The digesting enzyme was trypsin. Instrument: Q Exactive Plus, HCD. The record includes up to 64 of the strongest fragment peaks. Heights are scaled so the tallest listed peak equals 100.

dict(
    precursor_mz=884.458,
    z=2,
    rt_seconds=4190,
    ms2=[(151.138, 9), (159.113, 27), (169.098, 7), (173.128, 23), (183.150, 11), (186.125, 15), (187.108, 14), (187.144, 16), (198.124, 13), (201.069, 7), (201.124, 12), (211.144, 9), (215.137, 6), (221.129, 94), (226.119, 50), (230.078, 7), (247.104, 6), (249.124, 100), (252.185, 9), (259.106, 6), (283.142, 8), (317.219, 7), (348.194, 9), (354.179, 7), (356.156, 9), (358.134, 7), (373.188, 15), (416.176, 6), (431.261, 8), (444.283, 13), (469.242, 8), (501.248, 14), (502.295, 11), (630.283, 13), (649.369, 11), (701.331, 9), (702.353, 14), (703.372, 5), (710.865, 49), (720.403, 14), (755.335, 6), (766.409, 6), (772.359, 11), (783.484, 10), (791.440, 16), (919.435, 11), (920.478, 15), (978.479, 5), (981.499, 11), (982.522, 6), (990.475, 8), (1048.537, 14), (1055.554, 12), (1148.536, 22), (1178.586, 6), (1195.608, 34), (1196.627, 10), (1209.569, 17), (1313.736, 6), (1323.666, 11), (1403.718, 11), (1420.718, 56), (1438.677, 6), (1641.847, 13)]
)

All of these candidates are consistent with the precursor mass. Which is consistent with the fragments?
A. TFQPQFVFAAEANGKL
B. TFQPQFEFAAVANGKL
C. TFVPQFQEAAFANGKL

Answer: C

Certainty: 99%
Fragment annotation: 186.13 (int GK), 198.12 (int PQ-CO), 221.13 (a(2)), 226.12 (int PQ), 249.12 (b(2)), 317.22 (y(3)), 348.19 (b(3)), 373.19 (int PQF), 431.26 (y(4)), 501.25 (int PQFQ), 502.30 (y(5)), 630.28 (int PQFQE), 649.37 (y(6)), 702.35 (b(6)-H2O), 703.37 (y(7)-NH3), 710.87 (y(13)^2+), 720.40 (y(7)), 791.44 (y(8)), 920.48 (y(9)), 1048.54 (y(10)), 1178.59 (y(11)-NH3), 1195.61 (y(11)), 1323.67 (y(12)), 1420.72 (y(13))